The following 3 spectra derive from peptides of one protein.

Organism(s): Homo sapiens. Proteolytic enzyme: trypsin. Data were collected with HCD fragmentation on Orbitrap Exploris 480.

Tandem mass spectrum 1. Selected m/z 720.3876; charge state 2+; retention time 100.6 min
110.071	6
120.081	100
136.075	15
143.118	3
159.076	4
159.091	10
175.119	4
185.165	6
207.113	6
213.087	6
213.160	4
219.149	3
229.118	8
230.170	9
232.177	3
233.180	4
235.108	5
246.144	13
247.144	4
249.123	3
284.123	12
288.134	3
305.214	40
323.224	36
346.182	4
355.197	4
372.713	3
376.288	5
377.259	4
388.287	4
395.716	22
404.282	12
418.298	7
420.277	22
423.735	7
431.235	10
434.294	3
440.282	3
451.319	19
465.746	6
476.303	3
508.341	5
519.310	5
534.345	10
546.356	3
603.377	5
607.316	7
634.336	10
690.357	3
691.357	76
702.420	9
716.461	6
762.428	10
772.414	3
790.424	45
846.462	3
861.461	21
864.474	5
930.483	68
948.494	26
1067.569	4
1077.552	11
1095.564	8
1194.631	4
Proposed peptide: [+304.2071]-VDDGVASFVLN
Estimated confidence: near certain, 99%
Peak labels:
246.144	y2
404.282	b1
519.310	b2
634.336	b3
691.357	b4
790.424	b5
861.461	b6
948.494	b7
1095.564	b8
1194.631	b9
229.118	y2-NH3
772.414	b5-H2O
930.483	b7-H2O
1077.552	b8-H2O
376.288	a1
762.428	a5
1067.569	a8
159.076	internal AS
185.165	internal VL-CO
207.113	internal SF-CO
213.160	internal VL
219.149	internal FV-CO
235.108	internal SF
247.144	internal FV
120.081	F immonium
305.214	tag ion

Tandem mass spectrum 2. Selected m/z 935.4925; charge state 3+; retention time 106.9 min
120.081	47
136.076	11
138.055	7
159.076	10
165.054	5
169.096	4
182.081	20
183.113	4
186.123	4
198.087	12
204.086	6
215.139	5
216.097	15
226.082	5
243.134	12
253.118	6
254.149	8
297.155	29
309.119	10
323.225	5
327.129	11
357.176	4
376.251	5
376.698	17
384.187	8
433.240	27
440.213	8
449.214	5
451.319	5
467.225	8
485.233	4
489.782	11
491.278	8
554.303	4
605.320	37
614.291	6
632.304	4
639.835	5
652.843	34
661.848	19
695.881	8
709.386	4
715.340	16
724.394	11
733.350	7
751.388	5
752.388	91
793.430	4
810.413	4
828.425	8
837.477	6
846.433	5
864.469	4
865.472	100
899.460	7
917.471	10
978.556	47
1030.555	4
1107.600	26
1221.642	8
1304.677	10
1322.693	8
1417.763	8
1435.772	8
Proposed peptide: [+304.2071]-ADNFLLENTLPAQSTFTLAISAY
Estimated confidence: near certain, 99%
Peak labels:
182.081	y1
253.118	y2
810.413	y22+++
376.251	b1
491.278	b2
605.320	b3
752.388	b4
865.472	b5
978.556	b6
1107.600	b7
1221.642	b8
1322.693	b9
1435.772	b10
1304.677	b9-H2O
1417.763	b10-H2O
724.394	a4
837.477	a5
159.076	internal SA
169.096	internal PA
198.087	internal NT-H2O
215.139	internal TL
216.097	internal NT
243.134	internal LE
297.155	internal PAQ
357.176	internal LEN
384.187	internal PAQS
485.233	internal PAQST
632.304	internal PAQSTF
120.081	F immonium
136.076	Y immonium

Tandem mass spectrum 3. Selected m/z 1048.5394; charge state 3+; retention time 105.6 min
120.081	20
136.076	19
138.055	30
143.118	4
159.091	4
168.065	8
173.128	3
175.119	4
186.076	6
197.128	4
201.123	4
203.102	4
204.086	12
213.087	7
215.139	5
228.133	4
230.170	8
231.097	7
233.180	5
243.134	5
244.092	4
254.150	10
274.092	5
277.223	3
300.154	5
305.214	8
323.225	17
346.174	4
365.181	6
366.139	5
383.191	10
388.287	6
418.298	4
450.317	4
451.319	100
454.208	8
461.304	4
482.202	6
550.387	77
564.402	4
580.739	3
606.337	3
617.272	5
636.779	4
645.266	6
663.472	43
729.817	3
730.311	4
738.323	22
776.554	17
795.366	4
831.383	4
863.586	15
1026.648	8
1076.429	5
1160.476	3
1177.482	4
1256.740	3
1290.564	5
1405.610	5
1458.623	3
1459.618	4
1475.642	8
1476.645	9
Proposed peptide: YGGGFYSTQDTINAIEGLTEYSLLVK[+304.2071]
Estimated confidence: near certain, 99%
Peak labels:
451.319	y1
550.387	y2
663.472	y3
776.554	y4
863.586	y5
1026.648	y6
1256.740	y8
482.202	b5
645.266	b6
1076.429	b10
1177.482	b11
1290.564	b12
1475.642	b14
1458.623	b14-NH3
454.208	a5
617.272	a6
173.128	internal SL-CO
197.128	internal TI-H2O
201.123	internal SL
203.102	internal TE-CO
213.087	internal TE-H2O
215.139	internal TI
228.133	internal IN
231.097	internal TE
243.134	internal IE
244.092	internal QD
300.154	internal IEG
120.081	F immonium
136.076	Y immonium
305.214	tag ion
1459.618	b14-NH3 M+1
1476.645	b14 M+1

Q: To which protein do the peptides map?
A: Complement C5 (C5, P01031).